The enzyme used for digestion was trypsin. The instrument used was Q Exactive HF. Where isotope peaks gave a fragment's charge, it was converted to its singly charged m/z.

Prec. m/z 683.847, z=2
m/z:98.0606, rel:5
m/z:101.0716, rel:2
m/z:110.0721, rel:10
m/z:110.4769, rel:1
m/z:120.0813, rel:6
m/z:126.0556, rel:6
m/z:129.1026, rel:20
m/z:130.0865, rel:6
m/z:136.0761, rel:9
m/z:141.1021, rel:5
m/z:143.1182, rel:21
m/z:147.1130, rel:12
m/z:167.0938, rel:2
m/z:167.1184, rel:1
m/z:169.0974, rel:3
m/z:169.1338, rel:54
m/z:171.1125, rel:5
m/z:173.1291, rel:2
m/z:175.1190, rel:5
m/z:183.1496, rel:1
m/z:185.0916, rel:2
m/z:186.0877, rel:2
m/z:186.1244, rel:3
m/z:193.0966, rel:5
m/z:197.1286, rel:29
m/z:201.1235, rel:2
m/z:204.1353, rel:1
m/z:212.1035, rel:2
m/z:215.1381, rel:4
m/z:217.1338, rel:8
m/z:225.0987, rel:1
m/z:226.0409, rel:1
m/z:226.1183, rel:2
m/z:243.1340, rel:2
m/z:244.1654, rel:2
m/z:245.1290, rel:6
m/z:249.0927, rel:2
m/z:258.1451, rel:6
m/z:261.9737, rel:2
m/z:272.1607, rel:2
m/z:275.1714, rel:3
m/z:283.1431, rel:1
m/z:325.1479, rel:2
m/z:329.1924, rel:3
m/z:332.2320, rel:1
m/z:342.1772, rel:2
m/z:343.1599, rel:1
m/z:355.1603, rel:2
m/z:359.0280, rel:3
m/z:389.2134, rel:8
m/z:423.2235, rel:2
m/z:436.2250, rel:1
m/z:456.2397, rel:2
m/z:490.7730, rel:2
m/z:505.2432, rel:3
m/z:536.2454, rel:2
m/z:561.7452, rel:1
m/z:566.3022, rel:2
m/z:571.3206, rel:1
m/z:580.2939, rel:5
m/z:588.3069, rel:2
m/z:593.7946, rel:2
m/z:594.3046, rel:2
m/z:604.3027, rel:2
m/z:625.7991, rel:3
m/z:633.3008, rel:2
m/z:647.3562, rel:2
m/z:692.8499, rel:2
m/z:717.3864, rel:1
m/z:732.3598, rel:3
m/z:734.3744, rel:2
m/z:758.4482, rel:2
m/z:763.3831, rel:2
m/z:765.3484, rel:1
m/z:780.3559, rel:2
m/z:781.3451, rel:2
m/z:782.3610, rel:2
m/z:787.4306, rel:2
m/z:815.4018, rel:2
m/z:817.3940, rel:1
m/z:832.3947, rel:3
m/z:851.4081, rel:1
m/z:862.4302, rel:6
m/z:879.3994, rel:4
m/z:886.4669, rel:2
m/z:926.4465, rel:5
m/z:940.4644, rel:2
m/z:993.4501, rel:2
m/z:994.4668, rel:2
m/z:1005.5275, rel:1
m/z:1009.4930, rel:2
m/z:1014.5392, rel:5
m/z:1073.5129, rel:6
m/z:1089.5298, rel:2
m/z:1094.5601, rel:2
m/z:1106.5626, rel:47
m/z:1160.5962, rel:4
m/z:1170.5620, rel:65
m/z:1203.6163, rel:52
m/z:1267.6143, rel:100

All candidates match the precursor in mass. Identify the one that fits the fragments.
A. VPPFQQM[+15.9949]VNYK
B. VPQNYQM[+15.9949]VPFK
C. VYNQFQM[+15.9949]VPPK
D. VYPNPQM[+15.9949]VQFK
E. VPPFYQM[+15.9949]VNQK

Answer: E
Matched b and y ions stand at 6 for A, 5 for B, 5 for C, 3 for D and 12 for E.

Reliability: high
Fragment matches: 101.07 = Q immonium; 120.08 = F immonium; 129.10 = y1-H2O; 130.09 = y1-NH3; 136.08 = Y immonium; 147.11 = y1; 169.13 = a2; 197.13 = b2; 217.13 = int PF-CO; 245.13 = int PF; 258.15 = y2-NH3; 275.17 = y2; 342.18 = int VNQ; 389.21 = y3; 505.24 = int PPFY; 571.32 = y5-CH4SO; 604.30 = b5; 625.80 = y10-NH3²⁺; 633.30 = int PPFYQ; 732.36 = b6; 763.38 = y6; 851.41 = a7; 879.40 = b7; 926.45 = y7; 1073.51 = y8; 1106.56 = y9-CH4SO; 1170.56 = y9; 1203.62 = y10-CH4SO; 1267.61 = y10